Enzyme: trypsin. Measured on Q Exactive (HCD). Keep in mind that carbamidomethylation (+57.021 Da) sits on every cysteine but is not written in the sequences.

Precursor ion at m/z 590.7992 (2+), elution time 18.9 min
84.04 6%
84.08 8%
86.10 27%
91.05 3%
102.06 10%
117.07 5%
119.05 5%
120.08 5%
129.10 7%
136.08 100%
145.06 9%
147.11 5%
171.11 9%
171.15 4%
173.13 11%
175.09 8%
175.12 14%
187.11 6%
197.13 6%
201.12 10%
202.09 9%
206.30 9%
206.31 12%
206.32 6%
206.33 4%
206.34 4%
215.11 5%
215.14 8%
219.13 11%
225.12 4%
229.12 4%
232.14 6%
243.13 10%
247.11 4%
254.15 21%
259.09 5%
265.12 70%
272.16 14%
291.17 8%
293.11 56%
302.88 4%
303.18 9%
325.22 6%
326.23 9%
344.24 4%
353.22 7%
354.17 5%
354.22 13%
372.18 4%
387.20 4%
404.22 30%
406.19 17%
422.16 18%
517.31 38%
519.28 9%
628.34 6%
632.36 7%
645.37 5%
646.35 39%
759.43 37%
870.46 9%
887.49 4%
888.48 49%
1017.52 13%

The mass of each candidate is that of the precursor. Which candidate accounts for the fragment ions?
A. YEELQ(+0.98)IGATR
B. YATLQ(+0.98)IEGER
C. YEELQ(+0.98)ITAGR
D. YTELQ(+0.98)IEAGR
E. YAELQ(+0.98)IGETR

It is C, YEELQ(+0.98)ITAGR. Matched b and y ions stand at 9 for A, 2 for B, 11 for C, 5 for D and 2 for E.

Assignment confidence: high
Peak annotations:
84.04,imm E-H2O
86.10,imm L/I
102.06,imm E
136.08,imm Y
175.12,y1
197.13,int. IT-H2O
215.11,y2-NH3
215.14,int. IT
225.12,int. EL-H2O
232.14,y2
243.13,int. EL
259.09,int. EE
265.12,a2
293.11,b2
303.18,y3
354.17,int. EEL-H2O
372.18,int. EEL
387.20,y4-NH3
404.22,y4
422.16,b3
517.31,y5
628.34,y6-H2O
646.35,y6
759.43,y7
870.46,y8-H2O
888.48,y8
1017.52,y9